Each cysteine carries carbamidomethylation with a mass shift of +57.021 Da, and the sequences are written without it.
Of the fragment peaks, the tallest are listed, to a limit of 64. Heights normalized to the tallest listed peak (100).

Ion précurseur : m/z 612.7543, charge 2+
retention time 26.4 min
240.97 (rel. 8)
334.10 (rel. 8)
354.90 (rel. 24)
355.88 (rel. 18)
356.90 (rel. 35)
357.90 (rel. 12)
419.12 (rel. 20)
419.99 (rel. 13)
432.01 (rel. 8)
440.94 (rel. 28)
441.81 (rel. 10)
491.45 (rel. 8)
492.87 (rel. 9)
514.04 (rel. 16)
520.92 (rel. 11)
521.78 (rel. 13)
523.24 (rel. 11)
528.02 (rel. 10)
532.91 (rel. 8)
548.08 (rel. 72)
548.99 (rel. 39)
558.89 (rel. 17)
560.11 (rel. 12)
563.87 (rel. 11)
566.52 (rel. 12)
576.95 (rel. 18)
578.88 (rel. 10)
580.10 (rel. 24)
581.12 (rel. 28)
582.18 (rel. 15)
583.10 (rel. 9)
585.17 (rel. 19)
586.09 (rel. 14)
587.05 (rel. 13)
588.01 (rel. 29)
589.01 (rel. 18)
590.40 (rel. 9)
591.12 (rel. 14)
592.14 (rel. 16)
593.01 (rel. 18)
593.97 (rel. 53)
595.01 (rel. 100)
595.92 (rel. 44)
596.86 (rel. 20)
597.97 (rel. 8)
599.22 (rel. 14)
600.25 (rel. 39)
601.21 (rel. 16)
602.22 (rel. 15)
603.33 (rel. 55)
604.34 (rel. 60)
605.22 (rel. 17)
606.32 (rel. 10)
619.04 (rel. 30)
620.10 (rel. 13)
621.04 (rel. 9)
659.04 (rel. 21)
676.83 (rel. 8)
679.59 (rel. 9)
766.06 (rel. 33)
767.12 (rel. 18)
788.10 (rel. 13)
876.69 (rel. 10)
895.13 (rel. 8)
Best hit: EAEEFAEEDR
P(correct): 99%
Next best: -
Modified residues: none
Chemical formula: C50H73N13O23
Mass error: -0.1 ppm
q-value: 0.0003
Neutral mass: 1223.494 Da
Order not shown by the fragments: E1-E3, E8-R10
Marked peaks:
240.97 (rel. 8) [unassigned]
334.10 (rel. 8) [unassigned]
354.90 (rel. 24) [unassigned]
355.88 (rel. 18) [unassigned]
356.90 (rel. 35) [unassigned]
357.90 (rel. 12) [unassigned]
419.12 (rel. 20) [y3]
419.99 (rel. 13) [unassigned]
432.01 (rel. 8) [unassigned]
440.94 (rel. 28) [b4-18]
441.81 (rel. 10) [b4-18+i]
491.45 (rel. 8) [unassigned]
492.87 (rel. 9) [unassigned]
514.04 (rel. 16) [unassigned]
520.92 (rel. 11) [unassigned]
521.78 (rel. 13) [unassigned]
523.24 (rel. 11) [unassigned]
528.02 (rel. 10) [unassigned]
532.91 (rel. 8) [unassigned]
548.08 (rel. 72) [y4]
548.99 (rel. 39) [unassigned]
558.89 (rel. 17) [unassigned]
560.11 (rel. 12) [unassigned]
563.87 (rel. 11) [unassigned]
566.52 (rel. 12) [unassigned]
576.95 (rel. 18) [unassigned]
578.88 (rel. 10) [unassigned]
580.10 (rel. 24) [unassigned]
581.12 (rel. 28) [unassigned]
582.18 (rel. 15) [unassigned]
583.10 (rel. 9) [unassigned]
585.17 (rel. 19) [unassigned]
586.09 (rel. 14) [unassigned]
587.05 (rel. 13) [unassigned]
588.01 (rel. 29) [b5-18]
589.01 (rel. 18) [unassigned]
590.40 (rel. 9) [unassigned]
591.12 (rel. 14) [unassigned]
592.14 (rel. 16) [unassigned]
593.01 (rel. 18) [unassigned]
593.97 (rel. 53) [unassigned]
595.01 (rel. 100) [unassigned]
595.92 (rel. 44) [unassigned]
596.86 (rel. 20) [unassigned]
597.97 (rel. 8) [unassigned]
599.22 (rel. 14) [unassigned]
600.25 (rel. 39) [unassigned]
601.21 (rel. 16) [unassigned]
602.22 (rel. 15) [unassigned]
603.33 (rel. 55) [precursor-18(2+)]
604.34 (rel. 60) [unassigned]
605.22 (rel. 17) [unassigned]
606.32 (rel. 10) [unassigned]
619.04 (rel. 30) [y5]
620.10 (rel. 13) [y5+i]
621.04 (rel. 9) [unassigned]
659.04 (rel. 21) [b6-18]
676.83 (rel. 8) [b6]
679.59 (rel. 9) [unassigned]
766.06 (rel. 33) [y6]
767.12 (rel. 18) [y6+i]
788.10 (rel. 13) [b7-18]
876.69 (rel. 10) [unassigned]
895.13 (rel. 8) [y7]

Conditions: The protease here was trypsin. How were the ions fragmented? By CID. MS2 resolution: low (0.5 m/z tolerance).